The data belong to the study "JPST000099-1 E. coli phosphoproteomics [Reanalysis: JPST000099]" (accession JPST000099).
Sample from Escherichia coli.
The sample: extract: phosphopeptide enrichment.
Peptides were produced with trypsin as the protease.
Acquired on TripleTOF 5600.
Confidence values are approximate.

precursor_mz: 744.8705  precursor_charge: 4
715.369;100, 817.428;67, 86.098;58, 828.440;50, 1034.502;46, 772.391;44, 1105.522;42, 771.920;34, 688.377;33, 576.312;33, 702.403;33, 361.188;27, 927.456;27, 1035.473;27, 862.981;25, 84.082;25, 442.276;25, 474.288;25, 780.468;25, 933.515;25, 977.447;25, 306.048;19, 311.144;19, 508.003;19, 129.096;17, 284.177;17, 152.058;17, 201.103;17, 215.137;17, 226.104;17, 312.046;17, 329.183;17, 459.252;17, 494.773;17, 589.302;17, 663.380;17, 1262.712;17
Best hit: GREPLAGVHAYYDILSEAGC[+57.0215]EVDIWR
Estimated probability: 90%
Chemical formula: C132H198N36O41S; Calculated mass: 2975.4236 Da; Mass error: +9.8 ppm; Bonds covered: 10 of 25; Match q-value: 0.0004; Protein match: Trans-aconitate 2-methyltransferase (tam, P76145); Species: Escherichia coli; Residues whose order the peaks leave open: G1-H9, Y12-L15, S16-E17, A18-G19, I24-R26
Ions assigned: 474.288 = y3 | 589.302 = y4 | 688.377 = y5 | 817.428 = y6 | 977.447 = y7 | 1105.522 = y9 | 459.252 = b9²⁺ | 494.773 = b10²⁺ | 576.312 = b11²⁺ | 828.440 = b15²⁺ | 927.456 = b17-H2O²⁺ | 86.098 = L/I immonium